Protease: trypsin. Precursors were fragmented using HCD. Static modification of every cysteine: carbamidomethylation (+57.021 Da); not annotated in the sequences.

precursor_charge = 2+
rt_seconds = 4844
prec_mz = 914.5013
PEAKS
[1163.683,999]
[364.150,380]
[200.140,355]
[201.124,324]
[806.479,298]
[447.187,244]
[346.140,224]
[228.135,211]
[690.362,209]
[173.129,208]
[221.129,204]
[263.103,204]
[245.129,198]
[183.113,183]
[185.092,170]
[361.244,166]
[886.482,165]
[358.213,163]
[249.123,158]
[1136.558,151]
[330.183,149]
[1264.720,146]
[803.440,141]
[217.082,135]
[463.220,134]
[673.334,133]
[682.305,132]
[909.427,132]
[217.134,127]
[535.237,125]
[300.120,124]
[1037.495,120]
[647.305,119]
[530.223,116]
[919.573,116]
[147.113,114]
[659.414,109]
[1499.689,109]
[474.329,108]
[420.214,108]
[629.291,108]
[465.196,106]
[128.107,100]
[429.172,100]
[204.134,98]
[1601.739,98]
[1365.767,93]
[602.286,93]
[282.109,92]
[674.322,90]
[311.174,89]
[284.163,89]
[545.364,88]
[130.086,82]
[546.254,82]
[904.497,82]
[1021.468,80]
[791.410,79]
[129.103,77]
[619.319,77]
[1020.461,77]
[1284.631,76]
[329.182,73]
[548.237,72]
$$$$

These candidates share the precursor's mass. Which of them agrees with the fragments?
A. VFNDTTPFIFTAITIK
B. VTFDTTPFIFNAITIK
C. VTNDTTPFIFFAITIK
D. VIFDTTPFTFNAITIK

VTFDTTPFIFNAITIK, listed as B. Matched b and y fragment ions: 4 for A, 13 for B, 6 for C and 6 for D.

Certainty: 99%
Annotation: 129.103 [y1-H2O+], 130.086 [y1-NH3+], 147.113 [y1+], 173.129 [a2+], 183.113 [b2-H2O+], 201.124 [b2+], 330.183 [b3-H2O+], 346.140 [internal TFD-H2O], 358.213 [internal PFI], 361.244 [y3+], 364.150 [internal TFD], 463.220 [b4+], 465.196 [internal TFDT], 474.329 [y4+], 545.364 [y5+], 546.254 [b5-H2O+], 647.305 [b6-H2O+], 659.414 [y6+], 690.362 [internal PFIFNA], 806.479 [y7+], 909.427 [b8+], 919.573 [y8+], 1163.683 [y10+], 1264.720 [y11+], 1365.767 [y12+]
Probably co-isolated: NLTTDFVQNLFDSEGK (2+, m/z 914.45): 204.134 [y2+], 228.135 [b2+], 329.182 [b3+], 535.237 [y5+], 682.305 [y6+], 1037.495 [y9+], 1136.558 [y10+]